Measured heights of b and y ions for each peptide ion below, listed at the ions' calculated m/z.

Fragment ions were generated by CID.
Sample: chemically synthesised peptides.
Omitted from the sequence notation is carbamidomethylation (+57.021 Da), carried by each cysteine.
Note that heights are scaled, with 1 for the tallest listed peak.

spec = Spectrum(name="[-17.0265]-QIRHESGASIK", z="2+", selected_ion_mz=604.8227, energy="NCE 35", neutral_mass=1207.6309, data={260.197: (0.120, "y2"), 347.229: (0.140, "y3"), 367.683: (0.050, "b6 2+"), 381.224: (0.170, "b3"), 396.193: (0.200, "b7 2+"), 414.714: (0.040, "y8 2+"), 418.266: (0.140, "y4"), 431.712: (0.420, "b8 2+"), 475.287: (1.000, "y5"), 492.765: (0.060, "y9 2+"), 518.283: (0.410, "b4"), 531.770: (0.110, "b10 2+"), 562.320: (0.470, "y6"), 647.326: (0.370, "b5"), 691.362: (0.080, "y7"), 734.358: (0.130, "b6"), 791.379: (0.090, "b7"), 828.421: (0.200, "y8"), 862.417: (0.380, "b8"), 949.449: (0.370, "b9"), 1062.533: (0.780, "b10")})

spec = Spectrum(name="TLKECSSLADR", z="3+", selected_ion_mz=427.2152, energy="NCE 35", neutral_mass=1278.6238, data={175.119: (0.030, "y1"), 215.139: (0.100, "b2"), 237.637: (0.060, "y4 2+"), 281.153: (0.040, "y5 2+"), 290.146: (0.050, "y2"), 316.657: (0.030, "b5 2+"), 324.669: (0.020, "y6 2+"), 360.173: (0.110, "b6 2+"), 361.183: (0.480, "y3"), 403.689: (0.140, "b7 2+"), 404.685: (0.020, "y7 2+"), 460.231: (0.110, "b8 2+"), 474.267: (0.250, "y4"), 495.750: (0.020, "b9 2+"), 533.253: (1.000, "y9 2+"), 553.263: (0.030, "b10 2+"), 561.299: (0.140, "y5"), 589.795: (0.090, "y10 2+"), 632.307: (0.020, "b5"), 648.331: (0.020, "y6"), 719.339: (0.040, "b6"), 806.371: (0.050, "b7")})

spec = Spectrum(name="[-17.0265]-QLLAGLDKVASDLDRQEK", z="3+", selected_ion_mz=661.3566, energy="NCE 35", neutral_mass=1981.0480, data={280.661: (0.110, "y4 2+"), 338.207: (0.200, "b3"), 394.717: (0.170, "y6 2+"), 409.245: (0.070, "b4"), 452.230: (0.020, "y7 2+"), 466.266: (0.110, "b5"), 495.746: (0.030, "y8 2+"), 496.792: (0.030, "b10 2+"), 531.265: (0.070, "y9 2+"), 560.315: (0.060, "y4"), 579.350: (0.040, "b6"), 580.799: (0.070, "y10 2+"), 644.846: (0.220, "y11 2+"), 654.364: (0.010, "b13 2+"), 675.342: (0.060, "y5"), 694.377: (0.040, "b7"), 702.360: (0.240, "y12 2+"), 758.902: (0.180, "y13 2+"), 787.413: (1.000, "y14 2+"), 788.426: (0.350, "y6"), 789.928: (0.070, "b15 2+"), 822.472: (0.010, "b8"), 822.931: (0.590, "y15 2+"), 853.957: (0.040, "b16 2+"), 879.473: (0.080, "y16 2+"), 903.453: (0.040, "y7"), 918.479: (0.160, "b17 2+"), 921.540: (0.070, "b9"), 990.485: (0.050, "y8"), 992.578: (0.030, "b10"), 1061.522: (0.040, "y9"), 1160.591: (0.020, "y10"), 1194.636: (0.060, "b12"), 1422.747: (0.050, "b14")})

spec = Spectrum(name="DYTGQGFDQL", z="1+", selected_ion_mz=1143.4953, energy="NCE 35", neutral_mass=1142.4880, data={375.187: (0.010, "y3"), 380.145: (0.020, "b3"), 522.256: (0.040, "y4"), 565.225: (0.160, "b5"), 579.277: (0.230, "y5"), 622.247: (0.110, "b6"), 707.336: (0.160, "y6"), 764.357: (0.640, "y7"), 769.315: (0.340, "b7"), 865.405: (0.870, "y8"), 884.342: (0.430, "b8"), 1012.401: (1.000, "b9"), 1028.468: (0.080, "y9")})

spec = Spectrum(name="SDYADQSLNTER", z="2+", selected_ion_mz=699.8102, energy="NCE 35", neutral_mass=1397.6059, data={304.162: (0.137, "y2"), 366.130: (0.274, "b3"), 405.209: (0.353, "y3"), 437.167: (0.274, "b4"), 481.731: (0.039, "y8 2+"), 517.249: (0.039, "y9 2+"), 519.252: (0.804, "y4"), 552.194: (0.373, "b5"), 598.781: (1.000, "y10 2+"), 632.336: (0.373, "y5"), 656.294: (0.118, "y11 2+"), 680.252: (0.431, "b6"), 719.368: (0.863, "y6"), 767.284: (0.177, "b7"), 847.427: (0.471, "y7"), 880.368: (0.314, "b8"), 962.454: (0.784, "y8"), 994.411: (0.196, "b9"), 1033.491: (0.392, "y9"), 1095.459: (0.098, "b10"), 1196.554: (0.039, "y10"), 1224.501: (0.098, "b11")})

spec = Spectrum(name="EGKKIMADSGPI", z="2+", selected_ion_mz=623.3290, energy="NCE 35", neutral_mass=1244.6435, data={229.155: (0.652, "y2"), 286.176: (0.087, "y3"), 373.208: (0.435, "y4"), 480.745: (0.043, "b9 2+"), 488.235: (0.130, "y5"), 509.255: (0.130, "b10 2+"), 530.297: (0.348, "y10 2+"), 556.345: (0.217, "b5"), 557.782: (0.870, "b11 2+"), 558.808: (0.522, "y11 2+"), 559.272: (1.000, "y6"), 687.386: (0.261, "b6"), 690.313: (0.130, "y7"), 758.423: (0.174, "b7"), 803.397: (0.130, "y8"), 873.450: (0.565, "b8"), 931.492: (0.130, "y9"), 960.482: (0.130, "b9"), 1017.503: (0.391, "b10")})